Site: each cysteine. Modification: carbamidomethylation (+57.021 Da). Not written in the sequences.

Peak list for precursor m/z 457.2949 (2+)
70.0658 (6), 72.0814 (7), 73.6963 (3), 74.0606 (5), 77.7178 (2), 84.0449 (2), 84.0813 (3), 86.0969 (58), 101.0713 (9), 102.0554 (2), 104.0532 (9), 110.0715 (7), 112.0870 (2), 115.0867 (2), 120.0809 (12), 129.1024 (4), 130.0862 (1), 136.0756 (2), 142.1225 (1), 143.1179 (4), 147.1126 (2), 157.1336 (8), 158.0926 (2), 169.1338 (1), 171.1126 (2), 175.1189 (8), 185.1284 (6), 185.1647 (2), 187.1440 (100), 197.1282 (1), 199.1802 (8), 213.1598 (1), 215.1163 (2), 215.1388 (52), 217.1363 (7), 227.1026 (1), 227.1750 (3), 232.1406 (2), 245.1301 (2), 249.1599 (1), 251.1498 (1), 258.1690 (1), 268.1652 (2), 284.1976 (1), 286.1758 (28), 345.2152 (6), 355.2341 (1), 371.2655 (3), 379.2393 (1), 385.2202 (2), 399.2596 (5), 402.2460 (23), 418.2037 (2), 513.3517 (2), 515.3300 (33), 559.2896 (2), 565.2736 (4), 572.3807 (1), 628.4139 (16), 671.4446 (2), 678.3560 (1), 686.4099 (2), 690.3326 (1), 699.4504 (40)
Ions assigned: 187.14 (a2) | 86.10 (immonium L/I) | 215.14 (b2) | 699.45 (y7) | 515.33 (y5) | 286.18 (b3) | 402.25 (y4) | 628.41 (y6) | 157.13 (internal LA-28) | 199.18 (internal II-28) | 175.12 (y1) | 185.13 (internal LA) | 74.06 (a1) | 399.26 (b4) | 143.12 (internal IG-28) | 227.18 (internal II) | 371.27 (a4) | 232.14 (y2) | 158.09 (y1-17) | 215.12 (y2-17) | 112.09 (immonium R-17) | 268.17 (b3-18) | 385.22 (y4-17) | 171.11 (internal IG) | 197.13 (b2-18) | 355.23 (internal AIIG) | 258.17 (y5^2) | 284.20 (internal IIG)
What it could be:
1. TLAIIGLGR 99%
PTMs: none
Chemical formula: C41H76N12O11
Theoretical neutral mass: 912.5757 Da
Precursor error: -0.4 ppm
Bond coverage: 6 of 8
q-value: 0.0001
Source protein: D-3-phosphoglycerate dehydrogenase (NEMVEDRAFT_v1g170150, A7SFV8)
Organism: Nematostella vectensis
Precursor neutral mass: 912.575 Da
Order taken from the database: T1-L2, G6-L7

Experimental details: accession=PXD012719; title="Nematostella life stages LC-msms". Origin (species): Nematostella vectensis. Digestion protease: trypsin. MS/MS on Q Exactive, fragmentation by HCD.